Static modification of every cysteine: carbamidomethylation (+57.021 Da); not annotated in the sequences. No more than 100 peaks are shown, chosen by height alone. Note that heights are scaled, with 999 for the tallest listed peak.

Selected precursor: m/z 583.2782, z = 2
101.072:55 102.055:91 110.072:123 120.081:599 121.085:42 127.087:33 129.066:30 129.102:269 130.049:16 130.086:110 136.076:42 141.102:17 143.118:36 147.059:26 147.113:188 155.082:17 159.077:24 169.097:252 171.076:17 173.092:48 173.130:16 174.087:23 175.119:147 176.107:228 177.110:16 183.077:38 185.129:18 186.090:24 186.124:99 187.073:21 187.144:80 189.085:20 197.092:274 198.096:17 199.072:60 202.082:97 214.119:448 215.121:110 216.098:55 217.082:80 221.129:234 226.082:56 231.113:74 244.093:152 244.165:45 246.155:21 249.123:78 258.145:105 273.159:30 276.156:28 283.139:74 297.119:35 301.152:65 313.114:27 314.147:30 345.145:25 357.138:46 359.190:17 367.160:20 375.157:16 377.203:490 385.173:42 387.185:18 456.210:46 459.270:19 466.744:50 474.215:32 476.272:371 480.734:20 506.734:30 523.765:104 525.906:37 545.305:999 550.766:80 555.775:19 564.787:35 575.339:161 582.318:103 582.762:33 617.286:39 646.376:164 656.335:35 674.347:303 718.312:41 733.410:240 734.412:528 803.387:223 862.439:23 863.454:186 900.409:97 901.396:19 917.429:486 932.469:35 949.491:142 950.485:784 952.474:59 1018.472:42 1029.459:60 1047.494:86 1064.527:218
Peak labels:
mz,ion
175.119,y1 +R
246.155,y2 +A
545.305,y5 +PTT
273.159,y5^2
674.347,y6 +E
803.387,y7 +E
917.429,y8 +N
1018.472,y9 +T
249.123,b2 +FT
718.312,b6
656.335,y6-H2O
900.409,y8-NH3
231.113,b2-H2O
221.129,a2
102.055,E immonium
120.081,F immonium
121.085,F immonium+i
Assignment: FTNEEPTTAR
Confidence: 99%
Error: +0.6 ppm; Share of listed intensity explained: 31%; From protein: Pumillio RNA binding protein, putative (Tb10.389.0940, Q388X7); Residues: 290-299; Neutral mass: 1164.542 Da; Order taken from the database: none

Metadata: Sampled organism(s): Trypanosoma brucei. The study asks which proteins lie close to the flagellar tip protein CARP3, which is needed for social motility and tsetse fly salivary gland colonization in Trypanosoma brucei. Recorded for this sample: material: cells; time: bloodstream form. Protease: trypsin. Note that the instrument was Q Exactive. Note that fragments of known charge are reported as if singly charged.